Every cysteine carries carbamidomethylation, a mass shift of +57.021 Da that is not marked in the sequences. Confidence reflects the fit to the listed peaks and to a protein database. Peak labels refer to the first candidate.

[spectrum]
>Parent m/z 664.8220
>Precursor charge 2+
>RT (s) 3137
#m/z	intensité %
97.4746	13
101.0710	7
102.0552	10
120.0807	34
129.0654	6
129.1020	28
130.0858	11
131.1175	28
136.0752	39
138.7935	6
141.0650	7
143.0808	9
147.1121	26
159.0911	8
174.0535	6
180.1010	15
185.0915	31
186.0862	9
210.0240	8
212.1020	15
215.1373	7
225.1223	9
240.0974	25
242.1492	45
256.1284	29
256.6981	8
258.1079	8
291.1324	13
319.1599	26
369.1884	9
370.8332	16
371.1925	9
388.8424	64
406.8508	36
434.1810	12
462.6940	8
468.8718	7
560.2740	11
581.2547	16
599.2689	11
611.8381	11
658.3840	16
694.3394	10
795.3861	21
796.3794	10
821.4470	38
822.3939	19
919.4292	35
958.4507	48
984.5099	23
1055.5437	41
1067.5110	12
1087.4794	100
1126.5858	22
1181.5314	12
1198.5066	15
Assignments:
* 147.1121 = y_1 +K
* 319.1599 = y_3 +GD
* 434.1810 = y_4 +D
* 581.2547 = y_5 +F
* 291.1324 = y_5(2+)
* 694.3394 = y_6 +L
* 795.3861 = y_7 +T
* 958.4507 = y_8 +Y
* 1087.4794 = y_9 +E
* 242.1492 = b_2 +IQ
* 371.1925 = b_3 +E
* 1067.5110 = b_9
* 129.1020 = y_1-H2O
* 130.0858 = y_1-NH3
* 599.2689 = y_10-H2O(2+)
* 225.1223 = b_2-NH3
* 215.1373 = TL internal
* 240.0974 = QE-H2O internal
* 258.1079 = QE internal
* 101.0710 = immonium Q
* 102.0552 = immonium E
* 120.0807 = immonium F
* 136.0752 = immonium Y
ID: IQEYTLFDGDK [very strong, 99%]
Chemical formula: C60H89N13O21; Monoisotopic mass: 1327.6296 Da; Precursor mass error: -0.1 ppm; Bond coverage: 9 of 10; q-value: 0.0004; From protein: Fructose-bisphosphatase (GSPATT00009310001, A0CQ95); Location: 158-168; Observed mass: 1327.629 Da; Residues the ladder does not order: I1-Q2

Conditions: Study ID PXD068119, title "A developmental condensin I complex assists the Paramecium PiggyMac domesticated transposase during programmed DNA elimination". Derived from Paramecium tetraurelia. The proteins underwent trypsin digestion. The peptides were measured on timsTOF Pro 2.